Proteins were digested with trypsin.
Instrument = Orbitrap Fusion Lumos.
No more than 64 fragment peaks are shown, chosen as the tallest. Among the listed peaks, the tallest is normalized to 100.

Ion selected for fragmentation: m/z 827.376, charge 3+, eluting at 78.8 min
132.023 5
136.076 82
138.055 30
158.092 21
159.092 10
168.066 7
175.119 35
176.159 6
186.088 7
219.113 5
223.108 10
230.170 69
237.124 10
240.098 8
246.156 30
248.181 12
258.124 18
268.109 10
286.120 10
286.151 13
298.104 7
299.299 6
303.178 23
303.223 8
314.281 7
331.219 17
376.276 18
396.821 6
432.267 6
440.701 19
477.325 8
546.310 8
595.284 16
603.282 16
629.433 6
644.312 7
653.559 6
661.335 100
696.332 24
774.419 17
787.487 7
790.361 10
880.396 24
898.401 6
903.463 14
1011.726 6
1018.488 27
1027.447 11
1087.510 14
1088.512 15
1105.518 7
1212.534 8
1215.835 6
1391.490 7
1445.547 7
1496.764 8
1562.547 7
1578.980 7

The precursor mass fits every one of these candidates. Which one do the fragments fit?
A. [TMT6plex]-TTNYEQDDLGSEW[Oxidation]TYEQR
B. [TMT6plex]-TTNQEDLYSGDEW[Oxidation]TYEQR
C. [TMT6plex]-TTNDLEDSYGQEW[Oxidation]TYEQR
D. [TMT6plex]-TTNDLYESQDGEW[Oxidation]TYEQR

Candidate C: [TMT6plex]-TTNDLEDSYGQEW[Oxidation]TYEQR. b and y ions matched to peaks: 9 for A, 9 for B, 15 for C and 11 for D.

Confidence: probable
Identified fragments: 136.076 immonium Y | 158.092 y1-NH3 | 159.092 immonium W | 175.119 y1 | 186.088 internal GQ | 230.170 whole tag | 286.151 y2-NH3 | 303.178 y2 | 303.223 a1 | 331.219 b1 | 432.267 b2 | 440.701 y6-H2O²⁺ | 546.310 b3 | 595.284 y4 | 644.312 b4-NH3 | 661.335 b4 | 696.332 y5 | 774.419 b5 | 880.396 y6-H2O | 898.401 y6 | 903.463 b6 | 1018.488 b7 | 1027.447 y7 | 1087.510 b8-H2O | 1088.512 b8-H2O isotope | 1105.518 b8 | 1212.534 y9